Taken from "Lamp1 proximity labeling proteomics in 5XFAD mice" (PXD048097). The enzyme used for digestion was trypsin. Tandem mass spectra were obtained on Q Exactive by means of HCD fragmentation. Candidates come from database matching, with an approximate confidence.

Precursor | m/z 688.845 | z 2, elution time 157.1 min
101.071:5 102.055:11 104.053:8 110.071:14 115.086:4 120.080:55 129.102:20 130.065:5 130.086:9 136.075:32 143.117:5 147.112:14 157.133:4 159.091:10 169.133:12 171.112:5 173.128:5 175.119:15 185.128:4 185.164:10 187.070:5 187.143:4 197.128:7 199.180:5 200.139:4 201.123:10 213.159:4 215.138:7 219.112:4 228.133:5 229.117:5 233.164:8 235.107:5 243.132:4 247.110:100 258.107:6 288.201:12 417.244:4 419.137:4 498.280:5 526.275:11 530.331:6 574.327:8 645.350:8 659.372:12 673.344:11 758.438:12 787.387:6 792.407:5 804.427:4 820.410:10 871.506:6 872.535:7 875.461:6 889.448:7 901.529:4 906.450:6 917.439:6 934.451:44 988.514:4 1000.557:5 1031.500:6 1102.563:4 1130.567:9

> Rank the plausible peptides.
FAGLHFFNPVPM, 99%

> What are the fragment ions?
ion	m/z
immonium M	104.053
immonium H	110.071
immonium F	120.080
int GL-CO	143.117
int PV-CO	169.133
int GL	171.112
int PV	197.128
b2	219.112
y2	247.110
a5	498.280
b5	526.275
a6	645.350
b6	673.344
b7	820.410
b8	934.451
b9	1031.500
b10	1130.567

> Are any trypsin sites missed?
No.

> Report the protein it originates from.
Hydroxyacyl-coenzyme A dehydrogenase, mitochondrial (Hadh, Q61425), residues 166 to 177.

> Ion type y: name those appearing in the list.
y2.

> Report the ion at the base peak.
It is y2 at m/z 247.110: the last 2 residues (PM), charge 1+.